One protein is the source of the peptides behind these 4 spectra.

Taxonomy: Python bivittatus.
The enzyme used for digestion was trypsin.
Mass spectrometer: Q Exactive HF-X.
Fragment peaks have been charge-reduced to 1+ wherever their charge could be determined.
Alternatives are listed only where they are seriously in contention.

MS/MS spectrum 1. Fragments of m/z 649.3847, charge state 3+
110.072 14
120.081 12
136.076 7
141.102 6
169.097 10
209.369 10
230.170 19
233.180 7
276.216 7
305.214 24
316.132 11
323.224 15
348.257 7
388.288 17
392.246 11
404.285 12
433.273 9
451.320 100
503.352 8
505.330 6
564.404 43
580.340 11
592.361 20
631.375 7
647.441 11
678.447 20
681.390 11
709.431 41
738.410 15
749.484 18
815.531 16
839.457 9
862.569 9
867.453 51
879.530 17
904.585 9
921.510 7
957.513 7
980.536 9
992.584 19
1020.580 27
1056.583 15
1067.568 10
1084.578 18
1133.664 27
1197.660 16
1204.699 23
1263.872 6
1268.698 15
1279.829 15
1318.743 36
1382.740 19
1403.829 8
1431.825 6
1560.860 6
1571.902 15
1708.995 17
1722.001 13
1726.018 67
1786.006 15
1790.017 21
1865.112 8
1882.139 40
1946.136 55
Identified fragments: {"y1": 451.320, "y2": 564.404, "y3": 678.447, "y4": 749.484, "y5": 862.569, "b6": 1084.578, "b7": 1197.660, "b8": 1268.698, "b9": 1382.740, "b5-CH4SO": 921.510, "b6-CH4SO": 1020.580, "b7-CH4SO": 1133.664, "b8-CH4SO": 1204.699, "b9-CH4SO": 1318.743, "b10-CH4SO": 1431.825, "a3": 709.431, "a6": 1056.583, "precursor": 1946.136, "imm. F": 120.081, "whole tag": 305.214}
Putative peptide: (tmtpro)-REFM(ox)TVLANIK(tmtpro) [99%]

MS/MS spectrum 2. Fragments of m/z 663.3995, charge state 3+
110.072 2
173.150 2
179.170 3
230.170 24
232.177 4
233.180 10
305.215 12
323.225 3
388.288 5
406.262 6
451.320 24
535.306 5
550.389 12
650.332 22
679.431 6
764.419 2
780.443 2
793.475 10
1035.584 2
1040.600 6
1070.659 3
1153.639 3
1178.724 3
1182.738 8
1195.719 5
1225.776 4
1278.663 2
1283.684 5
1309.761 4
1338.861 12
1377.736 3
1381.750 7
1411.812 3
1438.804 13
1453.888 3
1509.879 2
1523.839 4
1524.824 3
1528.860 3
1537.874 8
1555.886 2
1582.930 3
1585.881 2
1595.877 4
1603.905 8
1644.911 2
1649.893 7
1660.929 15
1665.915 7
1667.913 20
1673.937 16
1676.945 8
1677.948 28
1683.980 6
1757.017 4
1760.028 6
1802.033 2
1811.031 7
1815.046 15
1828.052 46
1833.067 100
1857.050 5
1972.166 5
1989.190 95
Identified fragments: {"y1": 451.320, "y2": 550.389, "y3": 679.431, "y4": 793.475, "y5": 1225.776, "y6": 1338.861, "y7": 1453.888, "y8": 1582.930, "b1": 406.262, "b2": 535.306, "b3": 650.332, "b5": 1195.719, "b6": 1309.761, "b7": 1438.804, "b8": 1537.874, "a8": 1509.879, "whole tag": 305.215}
Putative peptide: (tmtpro)-TEDLK(tmtpro)NEVK(tmtpro) [99%]

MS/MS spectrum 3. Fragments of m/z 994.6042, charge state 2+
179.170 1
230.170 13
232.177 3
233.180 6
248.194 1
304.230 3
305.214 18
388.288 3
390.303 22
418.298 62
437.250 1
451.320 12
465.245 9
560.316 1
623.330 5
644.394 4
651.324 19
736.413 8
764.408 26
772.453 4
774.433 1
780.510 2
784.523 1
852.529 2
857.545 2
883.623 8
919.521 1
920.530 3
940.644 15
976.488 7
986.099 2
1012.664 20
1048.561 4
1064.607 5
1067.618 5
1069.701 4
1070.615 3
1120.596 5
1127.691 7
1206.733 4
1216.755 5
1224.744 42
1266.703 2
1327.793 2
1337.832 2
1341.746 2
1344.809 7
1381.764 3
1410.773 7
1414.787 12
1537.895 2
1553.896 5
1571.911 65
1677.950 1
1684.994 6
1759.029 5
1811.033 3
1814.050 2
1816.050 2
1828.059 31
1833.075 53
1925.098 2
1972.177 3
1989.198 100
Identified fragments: {"y1": 451.320, "y2": 883.623, "y3": 940.644, "y5": 1216.755, "y6": 1344.809, "b1": 418.298, "b3": 644.394, "b4": 772.453, "b5": 919.521, "b6": 1048.561, "b8": 1537.895, "y6-NH3": 1327.793, "a1": 390.303, "precursor-NH3++": 986.099, "whole tag": 305.214}
Putative peptide: (tmtpro)-LPEQFEGK(tmtpro)K(tmtpro) [99%]

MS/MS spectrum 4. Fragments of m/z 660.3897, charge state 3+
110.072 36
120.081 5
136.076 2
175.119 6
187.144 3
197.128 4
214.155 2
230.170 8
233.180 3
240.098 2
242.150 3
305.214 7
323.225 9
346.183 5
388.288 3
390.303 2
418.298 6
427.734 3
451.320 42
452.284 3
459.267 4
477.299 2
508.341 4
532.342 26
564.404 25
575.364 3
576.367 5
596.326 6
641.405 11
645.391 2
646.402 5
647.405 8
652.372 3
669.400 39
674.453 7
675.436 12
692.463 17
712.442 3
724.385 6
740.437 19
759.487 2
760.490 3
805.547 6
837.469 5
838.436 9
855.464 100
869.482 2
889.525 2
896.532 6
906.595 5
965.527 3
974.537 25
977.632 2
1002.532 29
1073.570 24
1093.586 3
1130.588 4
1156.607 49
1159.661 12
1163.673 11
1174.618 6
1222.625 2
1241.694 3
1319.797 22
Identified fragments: {"y1": 451.320, "y2": 564.404, "y3": 692.463, "y4": 805.547, "y5": 906.595, "y6": 977.632, "b1": 418.298, "b2": 532.342, "b3": 669.400, "b4": 740.437, "b5": 855.464, "b6": 1002.532, "b7": 1073.570, "b8": 1174.618, "y3-H2O": 674.453, "y3-NH3": 675.436, "b3-NH3": 652.372, "b5-NH3": 838.436, "b8-H2O": 1156.607, "a1": 390.303, "a3": 641.405, "a4": 712.442, "a6": 974.537, "int IQ-CO": 214.155, "int IQ": 242.150, "imm. H": 110.072, "imm. F": 120.081, "whole tag": 305.214}
Putative peptide: (tmtpro)-INHADFATIQIK(tmtpro) [99%]

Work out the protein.
Laminin subunit alpha-2 (LAMA2, A0A9F5ICV6).